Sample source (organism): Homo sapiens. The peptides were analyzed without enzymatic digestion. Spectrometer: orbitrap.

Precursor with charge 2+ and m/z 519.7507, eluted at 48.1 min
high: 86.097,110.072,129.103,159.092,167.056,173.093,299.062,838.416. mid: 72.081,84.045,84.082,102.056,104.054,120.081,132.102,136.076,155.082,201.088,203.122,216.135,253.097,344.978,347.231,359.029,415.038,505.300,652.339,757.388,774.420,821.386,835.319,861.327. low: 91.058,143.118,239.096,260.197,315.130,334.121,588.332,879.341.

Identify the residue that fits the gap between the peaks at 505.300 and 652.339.
The peaks are 147.039 apart, matching methionine (M) with oxidation with residue mass 147.035.

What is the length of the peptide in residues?
9 residues in total.

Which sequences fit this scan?
AEWM(ox)SASKI, confident

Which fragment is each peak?
84.045 = immonium E-H2O, 84.082 = immonium K-NH3, 86.097 = immonium L/I, 102.056 = immonium E, 104.054 = immonium M, 132.102 = y1, 159.092 = immonium W, 173.093 = a2, 201.088 = b2, 260.197 = y2, 347.231 = y3, 505.300 = y5, 652.339 = y6, 774.420 = y7-CH4SO, 821.386 = y7-NH3, 838.416 = y7

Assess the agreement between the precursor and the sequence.
The theoretical value, m/z 519.7499, yields a relative error of +1.6 ppm.

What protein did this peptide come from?
Exocyst complex component 2 (EXOC2, Q96KP1), residues 52 to 60.

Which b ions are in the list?
b2.

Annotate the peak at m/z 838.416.
The ion y7 accounts for m/z 838.416: the last 7 residues (WMSASKI), charge 1+.